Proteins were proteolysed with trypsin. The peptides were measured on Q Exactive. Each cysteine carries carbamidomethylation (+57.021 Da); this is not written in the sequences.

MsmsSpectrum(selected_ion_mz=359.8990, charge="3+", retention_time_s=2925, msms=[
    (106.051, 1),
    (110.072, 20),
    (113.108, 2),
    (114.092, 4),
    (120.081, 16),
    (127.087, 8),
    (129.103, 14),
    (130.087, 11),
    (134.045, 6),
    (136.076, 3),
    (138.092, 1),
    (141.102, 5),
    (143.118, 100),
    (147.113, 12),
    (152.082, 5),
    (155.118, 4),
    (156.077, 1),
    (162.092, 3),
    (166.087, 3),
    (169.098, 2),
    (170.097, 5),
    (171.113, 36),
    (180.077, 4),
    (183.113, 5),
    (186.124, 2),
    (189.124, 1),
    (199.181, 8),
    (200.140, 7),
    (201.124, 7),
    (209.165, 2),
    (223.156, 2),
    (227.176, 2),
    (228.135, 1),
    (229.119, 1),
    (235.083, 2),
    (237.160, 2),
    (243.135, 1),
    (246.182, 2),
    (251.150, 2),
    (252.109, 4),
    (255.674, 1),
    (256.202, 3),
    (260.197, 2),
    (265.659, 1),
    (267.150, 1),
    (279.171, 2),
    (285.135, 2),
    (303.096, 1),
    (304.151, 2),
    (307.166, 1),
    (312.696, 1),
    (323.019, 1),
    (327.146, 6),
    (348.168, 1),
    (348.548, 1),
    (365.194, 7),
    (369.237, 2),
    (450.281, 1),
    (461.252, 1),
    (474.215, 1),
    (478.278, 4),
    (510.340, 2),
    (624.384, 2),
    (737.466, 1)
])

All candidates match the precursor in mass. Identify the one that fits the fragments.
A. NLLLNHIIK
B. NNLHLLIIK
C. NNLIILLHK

The answer is A. Matched b and y ion counts: 9 for A, 2 for B and 3 for C.

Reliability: almost certain
Assignments: 110.072: imm(H); 129.103: y1-H2O; 130.087: y1-NH3; 147.113: y1; 200.140: a2; 228.135: b2; 255.674: y4++; 260.197: y2; 312.696: y5++; 369.237: y6++; 510.340: y4; 624.384: y5; 737.466: y6